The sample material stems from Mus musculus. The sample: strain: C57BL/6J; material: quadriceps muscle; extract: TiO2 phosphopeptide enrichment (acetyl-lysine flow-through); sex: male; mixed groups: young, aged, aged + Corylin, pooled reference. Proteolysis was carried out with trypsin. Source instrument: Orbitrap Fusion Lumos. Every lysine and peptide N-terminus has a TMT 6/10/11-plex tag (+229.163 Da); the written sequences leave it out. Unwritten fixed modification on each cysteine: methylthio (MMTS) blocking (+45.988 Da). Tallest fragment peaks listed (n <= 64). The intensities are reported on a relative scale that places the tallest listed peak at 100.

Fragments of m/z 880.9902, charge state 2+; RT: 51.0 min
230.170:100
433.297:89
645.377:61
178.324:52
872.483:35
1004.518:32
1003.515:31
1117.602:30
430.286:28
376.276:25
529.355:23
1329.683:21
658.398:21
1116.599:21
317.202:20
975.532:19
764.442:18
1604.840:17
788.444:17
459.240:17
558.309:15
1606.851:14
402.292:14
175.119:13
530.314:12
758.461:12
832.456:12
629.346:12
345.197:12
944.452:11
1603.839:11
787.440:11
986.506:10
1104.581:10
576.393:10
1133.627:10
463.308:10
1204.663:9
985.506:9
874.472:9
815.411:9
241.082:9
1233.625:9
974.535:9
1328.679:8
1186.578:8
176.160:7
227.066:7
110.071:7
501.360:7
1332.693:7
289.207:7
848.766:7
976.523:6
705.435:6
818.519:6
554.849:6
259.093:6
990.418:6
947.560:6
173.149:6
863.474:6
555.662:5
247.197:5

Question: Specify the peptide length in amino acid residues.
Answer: It contains 12 residues.

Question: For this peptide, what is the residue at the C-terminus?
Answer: K, lysine.

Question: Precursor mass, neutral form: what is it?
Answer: (m/z − 1.00728) × 2 = 1759.966 Da.

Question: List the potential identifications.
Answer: SLVEESQ[Deamidated]LPDGK (confidence 0.99)

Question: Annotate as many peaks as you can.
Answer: tag ion (230.170); y2 (433.297); y4 (645.377); parent-17^2+ (872.483); b7 isotope (1004.518); b7 (1003.515); b2 (430.286); y1 (376.276); b3 (529.355); b4 (658.398); b8 (1116.599); b1 (317.202); a2 (402.292); y3-18 (530.314); y5 (758.461); b5 (787.440); b7-18 isotope (986.506); b7-18 (985.506); b6 (874.472); int. EE-18 (241.082); y7 (974.535); b10 (1328.679); a3 (501.360); a1 (289.207); int. EE (259.093)

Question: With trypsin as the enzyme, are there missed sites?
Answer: No, none.

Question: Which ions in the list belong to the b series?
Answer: b1, b2, b3, b4, b5, b6, b7, b8 and b10.

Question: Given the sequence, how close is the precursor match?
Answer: Theoretical m/z 880.9877; mass error +2.8 ppm.